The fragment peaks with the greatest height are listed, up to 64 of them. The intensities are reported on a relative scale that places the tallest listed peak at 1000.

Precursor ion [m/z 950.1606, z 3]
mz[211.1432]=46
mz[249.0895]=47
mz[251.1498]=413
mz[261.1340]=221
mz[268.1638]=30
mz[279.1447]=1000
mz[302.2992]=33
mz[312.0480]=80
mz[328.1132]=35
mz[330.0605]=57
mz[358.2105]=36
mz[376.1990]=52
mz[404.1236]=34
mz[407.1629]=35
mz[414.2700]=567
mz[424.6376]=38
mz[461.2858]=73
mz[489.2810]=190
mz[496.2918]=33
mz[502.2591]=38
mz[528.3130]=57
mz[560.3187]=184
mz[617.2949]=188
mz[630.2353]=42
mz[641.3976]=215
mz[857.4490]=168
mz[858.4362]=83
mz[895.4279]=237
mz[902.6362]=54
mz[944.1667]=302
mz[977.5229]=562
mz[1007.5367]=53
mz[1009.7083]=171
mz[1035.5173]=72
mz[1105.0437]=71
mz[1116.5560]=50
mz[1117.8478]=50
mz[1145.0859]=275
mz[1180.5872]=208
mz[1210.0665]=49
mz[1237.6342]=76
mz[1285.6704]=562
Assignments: 211.1432 is PI internal, 251.1498 is a2, 261.1340 is b2-H2O, 268.1638 is PGL internal, 279.1447 is b2, 376.1990 is b3, 414.2700 is y4, 461.2858 is a4, 489.2810 is b4, 528.3130 is y5, 560.3187 is b5, 617.2949 is PIAGYD internal, 641.3976 is y6, 857.4490 is y24^3+, 895.4279 is b8, 977.5229 is y18^2+, 1116.5560 is y20^2+, 1145.0859 is y21^2+, 1180.5872 is y22^2+, 1285.6704 is y24^2+
What it could be:
1) (fo)-LHPIAGYDPSLANPLRSDFDLNPGLK 0.40
Precursor neutral mass: 2847.460 Da

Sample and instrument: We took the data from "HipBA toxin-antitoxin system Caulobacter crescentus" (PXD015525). Species sampled: Caulobacter vibrioides NA1000. Conditions of this sample: strain: NA1000; material: cells; genotype: wild type; time: exponential phase; medium: PYE; extract: SCX fraction, IMAC phosphopeptide enrichment. Proteins were cut into peptides with trypsin. Mass spectrometer Q Exactive, fragmentation HCD.